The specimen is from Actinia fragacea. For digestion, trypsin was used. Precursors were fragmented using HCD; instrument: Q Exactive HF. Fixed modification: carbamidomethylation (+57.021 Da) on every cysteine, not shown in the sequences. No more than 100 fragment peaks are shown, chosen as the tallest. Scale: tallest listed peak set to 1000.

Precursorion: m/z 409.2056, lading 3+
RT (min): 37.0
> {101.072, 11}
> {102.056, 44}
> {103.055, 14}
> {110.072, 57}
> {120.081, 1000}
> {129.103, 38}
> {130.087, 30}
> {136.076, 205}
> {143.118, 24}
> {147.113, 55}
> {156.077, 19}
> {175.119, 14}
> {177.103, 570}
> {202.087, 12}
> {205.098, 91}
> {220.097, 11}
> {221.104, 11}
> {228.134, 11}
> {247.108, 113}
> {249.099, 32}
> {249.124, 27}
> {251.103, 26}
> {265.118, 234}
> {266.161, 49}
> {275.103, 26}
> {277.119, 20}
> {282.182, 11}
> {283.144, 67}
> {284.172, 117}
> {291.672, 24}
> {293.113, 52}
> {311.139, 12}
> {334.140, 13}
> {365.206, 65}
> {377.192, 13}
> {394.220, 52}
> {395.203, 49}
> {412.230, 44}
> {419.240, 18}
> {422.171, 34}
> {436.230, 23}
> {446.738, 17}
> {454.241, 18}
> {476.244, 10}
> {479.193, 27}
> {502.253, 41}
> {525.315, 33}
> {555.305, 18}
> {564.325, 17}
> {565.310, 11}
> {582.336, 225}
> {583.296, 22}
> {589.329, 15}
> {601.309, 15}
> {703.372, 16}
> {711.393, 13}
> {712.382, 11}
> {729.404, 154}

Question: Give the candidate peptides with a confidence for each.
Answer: GFEYFGIQHK, 0.99

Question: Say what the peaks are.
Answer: 147.113 -> y1 | 284.172 -> y2 | 412.230 -> y3 | 525.315 -> y4 | 582.336 -> y5 | 291.672 -> y5++ | 729.404 -> y6 | 365.206 -> y6++ | 446.738 -> y7++ | 205.098 -> b2 | 334.140 -> b3 | 129.103 -> y1-H2O | 130.087 -> y1-NH3 | 266.161 -> y2-H2O | 394.220 -> y3-H2O | 395.203 -> y3-NH3 | 565.310 -> y5-NH3 | 712.382 -> y6-NH3 | 502.253 -> y8-H2O++ | 479.193 -> b4-H2O | 177.103 -> a2 | 249.124 -> internal FE-CO | 265.118 -> internal EY-CO | 275.103 -> internal EY-H2O | 277.119 -> internal FE | 283.144 -> internal YF-CO | 293.113 -> internal EY | 311.139 -> internal YF | 436.230 -> internal GIQH | 101.072 -> Imm-Q | 102.056 -> Imm-E | 110.072 -> Imm-H | 120.081 -> Imm-F | 136.076 -> Imm-Y

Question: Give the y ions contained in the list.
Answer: y1, y2, y3, y4, y5, y6 and y7.

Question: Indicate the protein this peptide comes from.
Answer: Uncharacterized protein LOC116305510 (LOC116305510, A0A6P8IZY8, Actinia tenebrosa), residues 192 to 201 (other genes whose proteins hold it: 2).